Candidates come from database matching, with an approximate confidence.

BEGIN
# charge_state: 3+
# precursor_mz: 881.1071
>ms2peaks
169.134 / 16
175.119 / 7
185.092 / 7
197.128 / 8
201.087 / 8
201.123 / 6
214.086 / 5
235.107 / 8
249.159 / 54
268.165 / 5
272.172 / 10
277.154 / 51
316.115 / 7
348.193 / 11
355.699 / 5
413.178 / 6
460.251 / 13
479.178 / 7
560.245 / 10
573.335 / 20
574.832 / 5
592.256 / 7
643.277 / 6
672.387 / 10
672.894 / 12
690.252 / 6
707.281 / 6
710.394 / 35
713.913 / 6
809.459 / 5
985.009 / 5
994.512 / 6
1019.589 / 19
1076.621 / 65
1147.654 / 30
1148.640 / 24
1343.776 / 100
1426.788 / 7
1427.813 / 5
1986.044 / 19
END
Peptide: IYAEDPSNNFM(+15.99)PVAGPLVHLSTPR, 99%
Chemical formula: C118H181N31O36S
Error: -0.4 ppm
Explained intensity: 88%
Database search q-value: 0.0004
Order not shown by the fragments: I1-Y2, E4-D5, P6-M11, P12-V13, P16-L17, S21-T22
Interpreted peaks: {"PV-CO internal": 169.134, "y_1": 175.119, "PS internal": 185.092, "PV internal": 197.128, "AE internal": 201.087, "LS internal": 201.123, "YA internal": 235.107, "a_2": 249.159, "PVA internal": 268.165, "y_2": 272.172, "b_2": 277.154, "AED internal": 316.115, "b_3": 348.193, "y_6(2+)": 355.699, "PSNN internal": 413.178, "y_4": 460.251, "YAED internal": 479.178, "PSNNF internal": 560.245, "y_5": 573.335, "b_5": 592.256, "y_13(2+)": 672.387, "y_13(2+) M+1": 672.894, "PSNNFM(+15.99) internal": 707.281, "y_6": 710.394, "y_7": 809.459, "y_9": 1019.589, "y_10": 1076.621, "y_11": 1147.654, "y_13": 1343.776, "y_19-CH4SO": 1986.044}

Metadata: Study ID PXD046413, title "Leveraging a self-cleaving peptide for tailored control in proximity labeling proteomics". Sample organism: Homo sapiens. Experimental condition: material: cells; extract: streptavidin pull-down of biotinylated proteins. Digest: trypsin. MS instrument: Q Exactive HF. The peak lists were processed by MaxQuant, which moves fragments of known charge to their 1+ m/z.